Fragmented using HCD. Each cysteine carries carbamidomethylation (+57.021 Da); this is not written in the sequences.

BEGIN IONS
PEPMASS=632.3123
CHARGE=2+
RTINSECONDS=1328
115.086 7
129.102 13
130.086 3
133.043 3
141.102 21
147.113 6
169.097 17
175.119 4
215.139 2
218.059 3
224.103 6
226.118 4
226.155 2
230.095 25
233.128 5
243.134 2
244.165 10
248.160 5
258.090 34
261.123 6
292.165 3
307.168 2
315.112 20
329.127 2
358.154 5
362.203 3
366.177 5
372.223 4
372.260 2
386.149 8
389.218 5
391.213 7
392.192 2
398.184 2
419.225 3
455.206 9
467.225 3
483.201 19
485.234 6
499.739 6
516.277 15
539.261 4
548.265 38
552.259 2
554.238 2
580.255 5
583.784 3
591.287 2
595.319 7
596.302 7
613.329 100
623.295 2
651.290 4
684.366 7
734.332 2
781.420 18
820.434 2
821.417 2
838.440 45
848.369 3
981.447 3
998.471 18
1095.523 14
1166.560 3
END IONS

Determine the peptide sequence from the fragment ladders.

The precursor, m/z 632.3123 with charge state 2+, has neutral mass 1262.610 Da.

y series, read from the C-terminus, beginning at water plus a proton (19.018):
y1 147.113: +128.095 = K
y2 248.160: +101.047 = T
y3 362.203: +114.043 = N
y4 419.225: +57.022 = G
y5 516.277: +97.052 = P
y6 613.329: +97.052 = P
y7 684.366: +71.037 = A
y8 781.420: +97.054 = P
y9 838.440: +57.020 = G
y10 998.471: +160.031 = C(+57.02)
y11 1095.523: +97.052 = P
y12 1166.560: +71.037 = A
Taking the last y ion from MH+ leaves 97.06 = P

b ions read from the N-terminal end; the starting point is a proton (1.007):
b2 169.097: +168.090 = a gap that could be A + P
b(n) 483.201: +314.104 = unidentified residues
b(n) 580.255: +97.054 = P
b(n) 651.290: +71.035 = A

The matching peptide is PAPCGPAPPGNTK; 1262.608 Da is its calculated mass.

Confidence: very strong, 99%
Fragment ions: 129.102 y1-H2O, 130.086 y1-NH3, 133.043 imm C(cam), 141.102 a2, 147.113 y1, 169.097 b2, 218.059 CG internal, 226.118 GPA internal, 230.095 PC-CO internal, 248.160 y2, 258.090 PC internal, 307.168 y6²⁺, 315.112 PCG internal, 329.127 APC internal, 362.203 y3, 366.177 PPGN internal, 386.149 APCG internal, 391.213 y8²⁺, 419.225 y4, 455.206 a5, 467.225 PPGNT internal, 483.201 b5, 499.739 y10²⁺, 516.277 y5, 539.261 y11-H2O²⁺, 548.265 y11²⁺, 552.259 a6, 580.255 b6, 583.784 y12²⁺, 595.319 y6-H2O, 596.302 y6-NH3, 613.329 y6, 623.295 a7, 651.290 b7, 684.366 y7, 781.420 y8, 820.434 y9-H2O, 821.417 y9-NH3, 838.440 y9, 981.447 y10-NH3, 998.471 y10, 1095.523 y11, 1166.560 y12